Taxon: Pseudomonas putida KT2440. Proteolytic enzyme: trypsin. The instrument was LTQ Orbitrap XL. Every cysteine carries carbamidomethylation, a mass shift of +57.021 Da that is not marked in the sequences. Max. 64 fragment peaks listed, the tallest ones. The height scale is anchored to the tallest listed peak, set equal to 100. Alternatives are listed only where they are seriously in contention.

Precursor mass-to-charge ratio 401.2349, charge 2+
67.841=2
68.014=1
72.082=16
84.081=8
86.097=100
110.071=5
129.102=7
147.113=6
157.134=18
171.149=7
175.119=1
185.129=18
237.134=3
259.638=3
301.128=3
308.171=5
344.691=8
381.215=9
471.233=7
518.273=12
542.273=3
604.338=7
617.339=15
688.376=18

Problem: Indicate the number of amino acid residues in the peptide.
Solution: Peptide length = 7 residues.

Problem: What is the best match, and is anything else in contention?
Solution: IAVHYAK, near certain, 99%

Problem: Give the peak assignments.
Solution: 72.082 -> imm. V; 84.081 -> imm. K-17; 86.097 -> imm. L/I; 110.071 -> imm. H; 129.102 -> y1-18; 147.113 -> y1; 157.134 -> a2; 185.129 -> b2; 237.134 -> int(VH); 259.638 -> y4^2; 301.128 -> int(HY); 308.171 -> int(AVH); 344.691 -> y6^2; 381.215 -> y3; 471.233 -> int(AVHY); 518.273 -> y4; 617.339 -> y5; 688.376 -> y6

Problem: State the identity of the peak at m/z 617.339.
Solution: m/z 617.339 corresponds to y5, i.e. the last 5 residues (VHYAK), charge 1+.

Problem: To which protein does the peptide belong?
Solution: Protein translocase subunit SecY (secY, Q88QL5), residues 239 to 245.